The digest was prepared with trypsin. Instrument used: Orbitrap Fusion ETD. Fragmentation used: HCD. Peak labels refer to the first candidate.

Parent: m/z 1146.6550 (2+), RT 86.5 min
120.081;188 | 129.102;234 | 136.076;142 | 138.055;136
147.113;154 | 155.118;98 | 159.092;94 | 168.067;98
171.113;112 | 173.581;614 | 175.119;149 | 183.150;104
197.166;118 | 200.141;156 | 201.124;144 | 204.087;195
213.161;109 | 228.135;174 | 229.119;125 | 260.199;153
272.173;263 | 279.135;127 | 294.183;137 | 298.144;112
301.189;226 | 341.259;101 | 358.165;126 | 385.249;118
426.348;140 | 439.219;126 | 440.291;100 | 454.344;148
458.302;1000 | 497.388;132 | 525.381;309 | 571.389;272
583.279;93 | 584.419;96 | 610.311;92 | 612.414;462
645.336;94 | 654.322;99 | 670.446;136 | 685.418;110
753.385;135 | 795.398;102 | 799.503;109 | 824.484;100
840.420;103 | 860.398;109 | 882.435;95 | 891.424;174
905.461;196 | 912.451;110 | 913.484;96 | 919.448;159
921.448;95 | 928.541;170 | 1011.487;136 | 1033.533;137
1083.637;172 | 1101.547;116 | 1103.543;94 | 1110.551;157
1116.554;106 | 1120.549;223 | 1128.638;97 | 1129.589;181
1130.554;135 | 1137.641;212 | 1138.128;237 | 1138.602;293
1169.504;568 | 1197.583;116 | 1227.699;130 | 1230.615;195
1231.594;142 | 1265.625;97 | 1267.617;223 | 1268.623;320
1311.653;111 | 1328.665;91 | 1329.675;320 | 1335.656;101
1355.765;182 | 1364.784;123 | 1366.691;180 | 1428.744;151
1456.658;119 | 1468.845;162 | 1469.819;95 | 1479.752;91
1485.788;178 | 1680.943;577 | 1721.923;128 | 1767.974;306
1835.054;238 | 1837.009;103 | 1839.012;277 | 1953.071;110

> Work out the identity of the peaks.
129.102 [y1-H2O], 147.113 [y1], 260.199 [y2], 341.259 [b3], 358.165 [int. VEE], 385.249 [int. LLAS], 426.348 [a4], 440.291 [y4-H2O], 454.344 [b4], 458.302 [y4], 497.388 [a5], 525.381 [b5], 571.389 [y5], 583.279 [int. PDLQE], 584.419 [a6], 612.414 [b6], 670.446 [y6], 799.503 [y7], 824.484 [b8], 928.541 [y8], 1137.641 [p-H2O++], 1227.699 [y11], 1355.765 [y12], 1364.784 [b13], 1468.845 [y13], 1680.943 [y15], 1721.923 [b16], 1767.974 [y16], 1835.054 [b17], 1839.012 [y17]

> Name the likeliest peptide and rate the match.
1) KVLLASPDLQEAVEEVLPTLK | firm, 99%

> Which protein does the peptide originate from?
Long-chain fatty acid transport protein 2 (Slc27a2, O35488), residues 153 to 173.